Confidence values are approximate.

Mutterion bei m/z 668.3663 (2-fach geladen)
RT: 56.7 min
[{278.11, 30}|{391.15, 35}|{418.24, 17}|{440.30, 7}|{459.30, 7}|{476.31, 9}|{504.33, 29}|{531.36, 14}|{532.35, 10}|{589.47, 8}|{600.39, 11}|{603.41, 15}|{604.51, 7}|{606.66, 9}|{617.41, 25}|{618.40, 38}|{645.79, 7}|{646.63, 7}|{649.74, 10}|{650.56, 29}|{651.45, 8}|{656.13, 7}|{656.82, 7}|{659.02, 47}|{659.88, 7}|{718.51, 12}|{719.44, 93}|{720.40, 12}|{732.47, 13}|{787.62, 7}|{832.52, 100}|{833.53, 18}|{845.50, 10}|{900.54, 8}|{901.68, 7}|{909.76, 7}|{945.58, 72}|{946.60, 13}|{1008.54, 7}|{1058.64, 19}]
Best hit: YNIIITSIENR
Estimated confidence: 99%
Runners-up: nothing close
Modified residues: none
Chemical formula: C59H98N16O19
Calculated mass: 1334.7194 Da
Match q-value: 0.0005
Explained peaks: 418.24 y3, 531.36 y4, 618.40 y5, 719.44 y6, 832.52 y7, 945.58 y8, 1058.64 y9, 278.11 b2, 391.15 b3, 504.33 b4, 617.41 b5, 718.51 b6, 787.62 b7-H2O, 900.54 b8-H2O, 476.31 a4, 600.39 b5-NH3 or y5-H2O, 659.02 p-H2O(2+), 720.40 y6 iso1, 833.53 y7 iso1, 946.60 y8 iso1

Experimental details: The digesting enzyme was trypsin. Mass spectrometer LTQ Orbitrap Velos, fragmentation CID. Fragment tolerance: 0.5 m/z.